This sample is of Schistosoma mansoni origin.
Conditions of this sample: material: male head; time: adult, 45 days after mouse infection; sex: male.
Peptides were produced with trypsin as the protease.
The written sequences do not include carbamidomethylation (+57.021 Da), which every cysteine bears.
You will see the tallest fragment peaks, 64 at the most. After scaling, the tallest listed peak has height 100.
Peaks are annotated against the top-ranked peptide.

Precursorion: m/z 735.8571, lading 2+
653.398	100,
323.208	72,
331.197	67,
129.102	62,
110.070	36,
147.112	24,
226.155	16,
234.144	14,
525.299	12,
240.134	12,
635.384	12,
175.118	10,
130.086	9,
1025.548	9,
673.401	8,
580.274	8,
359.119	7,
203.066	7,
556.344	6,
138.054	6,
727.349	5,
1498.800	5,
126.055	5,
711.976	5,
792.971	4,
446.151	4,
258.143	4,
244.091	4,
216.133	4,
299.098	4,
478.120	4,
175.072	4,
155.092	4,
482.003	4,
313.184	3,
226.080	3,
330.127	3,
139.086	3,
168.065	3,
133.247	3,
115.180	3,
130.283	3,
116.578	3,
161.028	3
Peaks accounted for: [(147.112, "y1 +K"), (234.144, "y2 +S"), (331.197, "y3 +P"), (556.344, "y5 +PK"), (653.398, "y6 +P"), (203.066, "b2 +DS"), (446.151, "b4 +NE"), (129.102, "y1-18"), (130.086, "y1-17"), (216.133, "y2-18"), (313.184, "y3-18"), (635.384, "y6-18"), (299.098, "b3-18"), (175.072, "a2"), (727.349, "parent-17(2+)"), (226.080, "internal NE-18"), (226.155, "internal KP"), (240.134, "internal EK-18"), (244.091, "internal NE"), (258.143, "internal EK"), (323.208, "internal KPP"), (359.119, "internal NED")]
Candidate sequences: {"DSNEDEKPPKPSK": 0.99}
Calculated monoisotopic mass: 1469.6998 Da | Precursor error: -0.1 ppm | Matched intensity: 76% | Bonds covered: 7 of 12 | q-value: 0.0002 | Organism: Schistosoma mansoni | Measured neutral mass: 1469.700 Da